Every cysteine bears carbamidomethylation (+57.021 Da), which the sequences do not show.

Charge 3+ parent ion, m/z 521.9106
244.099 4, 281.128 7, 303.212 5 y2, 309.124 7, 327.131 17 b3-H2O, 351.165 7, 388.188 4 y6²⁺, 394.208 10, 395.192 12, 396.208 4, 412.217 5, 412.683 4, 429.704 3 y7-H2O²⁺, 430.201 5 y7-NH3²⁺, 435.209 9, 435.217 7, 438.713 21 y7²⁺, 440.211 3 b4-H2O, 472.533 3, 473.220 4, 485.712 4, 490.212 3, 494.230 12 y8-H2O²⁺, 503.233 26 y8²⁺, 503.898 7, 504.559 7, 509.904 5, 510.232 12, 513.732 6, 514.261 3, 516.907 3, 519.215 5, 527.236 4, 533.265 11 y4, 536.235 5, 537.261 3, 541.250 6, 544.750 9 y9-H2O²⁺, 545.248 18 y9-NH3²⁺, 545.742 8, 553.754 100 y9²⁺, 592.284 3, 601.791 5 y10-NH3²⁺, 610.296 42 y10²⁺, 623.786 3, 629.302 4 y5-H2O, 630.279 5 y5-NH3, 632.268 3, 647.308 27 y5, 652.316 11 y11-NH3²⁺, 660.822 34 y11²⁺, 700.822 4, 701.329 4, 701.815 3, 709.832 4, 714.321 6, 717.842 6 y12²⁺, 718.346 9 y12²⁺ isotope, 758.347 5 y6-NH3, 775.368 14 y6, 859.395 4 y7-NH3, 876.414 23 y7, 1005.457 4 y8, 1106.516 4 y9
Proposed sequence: ENTLTETQNDDRK (0.99)
Mods: none | Molecular formula: C61H102N20O28 | Explained intensity: 69% | Cleavages seen: 10 of 12

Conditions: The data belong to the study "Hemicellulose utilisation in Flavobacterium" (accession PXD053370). Origin (species): Flavobacterium sp. F52. Whole-cell proteomics of Flavobacterium strains grown on xyloglucan versus glucose as sole carbon source to identify the machinery for xyloglucan utilisation. Triplicate cultures were compared by label-free quantification, revealing an induced polysaccharide utilisation locus (XyGUL). Conditions of this sample: strain: DSM2064 (UW101); material: whole cells; medium: minimal A medium with xyloglucan. The digesting enzyme was trypsin. The experiment used Orbitrap Fusion as its mass spectrometer.